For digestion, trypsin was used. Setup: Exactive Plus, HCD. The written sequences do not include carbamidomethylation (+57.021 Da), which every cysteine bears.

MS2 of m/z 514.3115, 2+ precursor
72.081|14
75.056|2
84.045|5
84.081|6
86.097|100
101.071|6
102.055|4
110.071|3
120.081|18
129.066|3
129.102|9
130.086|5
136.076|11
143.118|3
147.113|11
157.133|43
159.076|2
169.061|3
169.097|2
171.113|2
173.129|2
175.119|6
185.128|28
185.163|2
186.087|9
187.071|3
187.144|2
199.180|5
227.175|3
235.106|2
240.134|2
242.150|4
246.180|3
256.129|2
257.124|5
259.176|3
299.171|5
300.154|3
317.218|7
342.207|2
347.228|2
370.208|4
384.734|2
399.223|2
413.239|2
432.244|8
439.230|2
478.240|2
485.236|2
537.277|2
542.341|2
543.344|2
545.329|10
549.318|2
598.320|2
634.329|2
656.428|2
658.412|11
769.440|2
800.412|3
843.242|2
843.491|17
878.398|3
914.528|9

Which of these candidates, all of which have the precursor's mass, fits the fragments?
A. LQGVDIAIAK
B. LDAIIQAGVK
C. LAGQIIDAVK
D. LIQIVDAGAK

C, sequence LAGQIIDAVK. Tally of matched b and y ions: 4 for A, 5 for B, 11 for C and 3 for D.

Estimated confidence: 0.99
Ions assigned: 86.097 -> imm L/I | 157.133 -> a2 | 185.128 -> b2 | 843.491 -> y8 | 72.081 -> imm V | 147.113 -> y1 | 658.412 -> y6 | 545.329 -> y5 | 186.087 -> internal GQ | 129.102 -> y1-H2O | 914.528 -> y9 | 432.244 -> y4 | 317.218 -> y3 | 84.081 -> imm K-NH3 | 101.071 -> imm Q | 257.124 -> internal AGQ | 130.086 -> y1-NH3 | 84.045 -> imm Q-NH3 | 299.171 -> internal GQI | 199.180 -> internal II-CO | 370.208 -> b4 | 242.150 -> b3 | 143.118 -> internal AV-CO | 227.175 -> internal II | 187.071 -> internal DA | 300.154 -> internal IDA | 246.180 -> y2 | 129.066 -> internal AG | 413.239 -> internal IIDA | 399.223 -> internal IDAV | 171.113 -> internal AV | 769.440 -> y7-NH3 | 159.076 -> internal DA-CO | 384.734 -> y7-H2O^2
Further peaks fit a co-eluting peptide: YRGTVGEDFPASLK, 3+, precursor 513.93. Ions: 347.228 -> y3 | 478.240 -> b4 | 634.329 -> b6 | 878.398 -> b8